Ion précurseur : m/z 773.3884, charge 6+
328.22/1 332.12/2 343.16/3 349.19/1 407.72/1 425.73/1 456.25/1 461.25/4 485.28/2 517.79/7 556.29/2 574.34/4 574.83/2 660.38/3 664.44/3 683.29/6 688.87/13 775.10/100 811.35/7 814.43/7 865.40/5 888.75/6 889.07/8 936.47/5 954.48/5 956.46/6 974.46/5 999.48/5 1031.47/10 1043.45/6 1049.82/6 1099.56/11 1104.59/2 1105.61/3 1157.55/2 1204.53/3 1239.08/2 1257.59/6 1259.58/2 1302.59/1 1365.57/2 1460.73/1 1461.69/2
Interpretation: KPGYHAPVALLNDIPQSTEQYDPFAEHRPPKIADREDEYK
Estimated confidence: 0.60
Precursor neutral mass: 4634.287 Da
What each peak is: [(425.73, "b(8)²⁺"), (461.25, "b(9)²⁺"), (517.79, "b(10)²⁺"), (574.34, "b(11)²⁺"), (683.29, "y(5)"), (688.87, "b(13)²⁺"), (974.46, "y(24)³⁺"), (1099.56, "y(18)²⁺"), (1460.73, "y(12)")]

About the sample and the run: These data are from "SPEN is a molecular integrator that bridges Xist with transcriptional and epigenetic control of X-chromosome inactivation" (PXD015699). Sample from Mus musculus. Sample conditions: material: nuclear extract; extract: GFP-trap immunoprecipitate. Peptides were produced with trypsin as the protease. The measurements used Q Exactive HF-X as the mass spectrometer and HCD for fragmentation.